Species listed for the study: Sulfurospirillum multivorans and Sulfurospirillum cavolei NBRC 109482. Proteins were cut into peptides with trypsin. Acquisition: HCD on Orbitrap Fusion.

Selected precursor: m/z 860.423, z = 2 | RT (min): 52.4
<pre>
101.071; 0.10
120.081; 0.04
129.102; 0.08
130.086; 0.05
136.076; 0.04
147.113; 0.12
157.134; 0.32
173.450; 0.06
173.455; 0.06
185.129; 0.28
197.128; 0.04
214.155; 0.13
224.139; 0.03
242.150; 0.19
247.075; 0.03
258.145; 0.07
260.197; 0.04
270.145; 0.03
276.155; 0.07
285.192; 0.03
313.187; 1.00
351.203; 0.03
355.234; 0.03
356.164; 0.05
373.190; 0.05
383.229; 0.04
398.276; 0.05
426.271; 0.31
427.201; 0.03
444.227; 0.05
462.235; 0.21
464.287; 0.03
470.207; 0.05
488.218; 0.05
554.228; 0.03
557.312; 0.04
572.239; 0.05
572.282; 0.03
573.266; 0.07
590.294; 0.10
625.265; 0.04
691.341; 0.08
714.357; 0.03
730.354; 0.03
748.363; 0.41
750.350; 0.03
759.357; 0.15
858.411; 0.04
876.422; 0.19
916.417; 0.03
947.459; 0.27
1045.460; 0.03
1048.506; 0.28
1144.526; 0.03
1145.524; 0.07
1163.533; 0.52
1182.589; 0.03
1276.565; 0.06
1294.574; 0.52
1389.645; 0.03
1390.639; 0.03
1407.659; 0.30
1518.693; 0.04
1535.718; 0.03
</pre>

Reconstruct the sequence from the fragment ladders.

Taking the precursor at m/z 860.423 with its charge of 2+, we get a neutral mass of 1718.831 Da.

y series read C-terminus first; origin at water plus a proton (19.018):
y1 147.113: +128.095 = K
y2 276.155: +129.042 = E
y3 462.235: +186.080 = W
y4 590.294: +128.059 = Q
y5 691.341: +101.047 = T
y6 748.363: +57.022 = G
y7 876.422: +128.059 = Q
y8 947.459: +71.037 = A
y9 1048.506: +101.047 = T
y10 1163.533: +115.027 = D
y11 1294.574: +131.041 = M
y12 1407.659: +113.085 = L/I
y13 1535.718: +128.059 = Q
Mass difference, last y ion to MH+: 184.12 = a gap that may be A + L/I (this step gives no order)

b series, N-terminal end first, starting from the mass of a proton (1.007):
b2 185.129: +184.122 = a gap that may be A + L/I (this step gives no order)
b3 313.187: +128.058 = Q
b4 426.271: +113.084 = L/I
b5 557.312: +131.041 = M

That gives (184.122 Da)QLMDTAQGTQWEK; these steps do not settle the rest. I and L are not distinguished.

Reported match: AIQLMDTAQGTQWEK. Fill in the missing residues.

AI accounts for the 184.122 gap (calc. 184.121).
Peptide mass: 1718.830 Da (calculated).

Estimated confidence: 99%
Ion assignments: imm. Q = 101.07, y1-H2O = 129.10, y1-NH3 = 130.09, y1 = 147.11, a2 = 157.13, b2 = 185.13, internal IQ-CO = 214.16, internal IQ = 242.15, internal MD = 247.08, y2-H2O = 258.15, y2 = 276.16, a3 = 285.19, b3 = 313.19, internal IQL = 355.23, internal QLM = 373.19, a4 = 398.28, b4 = 426.27, y3-H2O = 444.23, y3 = 462.24, internal QLMD = 488.22, b5 = 557.31, y4-H2O = 572.28, y4-NH3 = 573.27, y4 = 590.29, y5 = 691.34, y6-H2O = 730.35, y6 = 748.36, y13-H2O^2 = 759.36, y7-H2O = 858.41, y7 = 876.42, y8 = 947.46, y9 = 1048.51, y10-H2O = 1145.52, y10 = 1163.53, y11-H2O = 1276.57, y11 = 1294.57, y12-H2O = 1389.65, y12-NH3 = 1390.64, y12 = 1407.66, y13-NH3 = 1518.69, y13 = 1535.72